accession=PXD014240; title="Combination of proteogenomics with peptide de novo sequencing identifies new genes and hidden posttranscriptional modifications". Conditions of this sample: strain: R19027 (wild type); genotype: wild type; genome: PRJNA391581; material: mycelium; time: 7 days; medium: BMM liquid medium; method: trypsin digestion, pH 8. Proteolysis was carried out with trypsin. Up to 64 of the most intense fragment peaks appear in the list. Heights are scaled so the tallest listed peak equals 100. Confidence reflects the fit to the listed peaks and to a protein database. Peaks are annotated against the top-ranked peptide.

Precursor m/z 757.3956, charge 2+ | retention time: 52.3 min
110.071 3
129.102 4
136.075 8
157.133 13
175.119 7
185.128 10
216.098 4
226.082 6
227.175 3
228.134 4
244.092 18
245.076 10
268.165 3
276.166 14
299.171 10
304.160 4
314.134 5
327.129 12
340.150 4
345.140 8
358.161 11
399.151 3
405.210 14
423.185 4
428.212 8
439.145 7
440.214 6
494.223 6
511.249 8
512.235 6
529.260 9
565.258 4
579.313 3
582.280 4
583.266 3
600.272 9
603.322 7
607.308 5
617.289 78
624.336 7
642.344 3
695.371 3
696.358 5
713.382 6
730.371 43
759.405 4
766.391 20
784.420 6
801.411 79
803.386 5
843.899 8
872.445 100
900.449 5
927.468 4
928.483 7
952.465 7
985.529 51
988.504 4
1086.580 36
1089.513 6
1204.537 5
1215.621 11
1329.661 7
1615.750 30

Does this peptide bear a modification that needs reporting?
Modifications to report: none.

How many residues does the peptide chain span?
Residue count: 14.

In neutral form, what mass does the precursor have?
It is 1512.777 Da, since (m/z − 1.00728) × 2 gives that value.

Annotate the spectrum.
872.445 -> y8, 801.411 -> y7, 617.289 -> y5, 985.529 -> y9, 730.371 -> y6, 1086.580 -> y10, 244.092 -> int(NE), 276.166 -> y2, 405.210 -> y3, 157.133 -> a2, 327.129 -> int(NET-H2O), 1215.621 -> y11, 185.128 -> b2, 299.171 -> b3, 529.260 -> b5, 511.249 -> b5-H2O, 428.212 -> b4, 345.140 -> int(NET), 175.119 -> y1, 624.336 -> b6-H2O, 1329.661 -> y12, 226.082 -> int(NE-H2O), 512.235 -> b5-NH3, 784.420 -> b8, 713.382 -> b7, 696.358 -> b7-NH3, 228.134 -> int(LN), 216.098 -> int(NE-CO), 695.371 -> b7-H2O, 642.344 -> b6

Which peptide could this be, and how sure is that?
ALNETLAALPDETR
Match probability: 0.99
Apparently also in the isolation window: EDLLLAPADKDHWYGGVQSR (3+, m/z 757.38): 245.076 -> b2, 358.161 -> b3, 603.322 -> y6, 952.465 -> y8, 1615.750 -> y14